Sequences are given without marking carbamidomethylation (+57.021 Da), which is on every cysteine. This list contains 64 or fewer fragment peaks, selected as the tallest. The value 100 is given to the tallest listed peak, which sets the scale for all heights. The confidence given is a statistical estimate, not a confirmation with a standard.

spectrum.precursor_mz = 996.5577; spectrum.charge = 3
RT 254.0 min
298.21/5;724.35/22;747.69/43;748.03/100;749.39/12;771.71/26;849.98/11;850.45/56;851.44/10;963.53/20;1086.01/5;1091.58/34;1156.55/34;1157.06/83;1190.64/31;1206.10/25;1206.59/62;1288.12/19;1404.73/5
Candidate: LLAAPVQHLQGTQLLDVVQLTSTSLWR (strong)
Monoisotopic mass: 2986.6604 Da
Precursor error: -3.1 ppm
Explained intensity: 29%
Backbone bonds with an ion: 8 of 26
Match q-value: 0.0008
Peaks accounted for:
298.21: b_3
749.39: y_6
849.98: b_16++
850.45: y_7
963.53: y_8
1091.58: y_9
1190.64: y_10
1404.73: y_12

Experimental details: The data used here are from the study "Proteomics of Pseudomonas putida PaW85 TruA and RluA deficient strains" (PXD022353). Source species: Pseudomonas putida KT2440. For digestion, trypsin was used. Spectra were acquired on LTQ Orbitrap XL.